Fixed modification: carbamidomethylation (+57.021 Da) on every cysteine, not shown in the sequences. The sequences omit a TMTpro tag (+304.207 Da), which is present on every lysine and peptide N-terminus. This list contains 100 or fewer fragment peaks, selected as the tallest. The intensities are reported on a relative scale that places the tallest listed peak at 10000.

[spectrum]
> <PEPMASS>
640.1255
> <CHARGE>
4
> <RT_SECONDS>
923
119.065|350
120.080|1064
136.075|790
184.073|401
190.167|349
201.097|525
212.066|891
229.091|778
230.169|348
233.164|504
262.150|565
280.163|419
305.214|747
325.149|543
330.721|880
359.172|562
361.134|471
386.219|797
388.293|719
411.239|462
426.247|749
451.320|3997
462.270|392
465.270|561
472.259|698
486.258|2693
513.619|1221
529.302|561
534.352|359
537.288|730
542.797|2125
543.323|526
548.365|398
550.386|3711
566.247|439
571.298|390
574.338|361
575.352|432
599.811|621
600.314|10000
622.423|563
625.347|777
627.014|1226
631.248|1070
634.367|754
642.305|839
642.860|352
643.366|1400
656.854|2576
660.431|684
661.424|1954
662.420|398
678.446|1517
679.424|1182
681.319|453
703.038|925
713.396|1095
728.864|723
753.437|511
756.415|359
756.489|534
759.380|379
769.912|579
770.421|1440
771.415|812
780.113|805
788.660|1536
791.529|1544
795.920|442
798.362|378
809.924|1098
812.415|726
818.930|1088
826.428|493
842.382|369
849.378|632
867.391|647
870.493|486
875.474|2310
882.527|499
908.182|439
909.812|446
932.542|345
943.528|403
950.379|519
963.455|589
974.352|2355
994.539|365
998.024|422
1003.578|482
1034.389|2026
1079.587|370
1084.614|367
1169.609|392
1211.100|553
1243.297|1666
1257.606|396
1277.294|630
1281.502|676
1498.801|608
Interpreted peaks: 201.10 internal NN-CO; 229.09 internal NN; 305.21 intact tag; 386.22 b4++; 451.32 y1; 486.26 b6++; 542.80 b7++; 550.39 y2; 600.31 b8++; 634.37 b3; 656.85 b9++; 660.43 y3-H2O; 661.42 y3-NH3; 678.45 y3; 713.40 b10++; 770.42 b11++; 791.53 y4; 818.93 b12-NH3++; 875.47 b13-NH3++
Peptide call: EISHEAIDLINNLLQVK
Chance of being right: 0.99
Formula: C102[13C]14H195N25[15N]4O34 | Precursor error: -1.7 ppm | From protein: Serine/threonine-protein kinase D1 (PRKD1, Q15139) | Protein positions: 807-823 | Organism: Homo sapiens | Observed mass: 2556.473 Da

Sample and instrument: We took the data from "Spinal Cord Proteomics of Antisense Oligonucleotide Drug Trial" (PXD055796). Taxon: Homo sapiens. The sample: run type: fraction series; material: spinal cord tissue; extract: high-pH reversed-phase peptide fraction; fraction: 23. The protease here was trypsin. Mass spectrometer: Orbitrap Astral. Fragmentation method: HCD.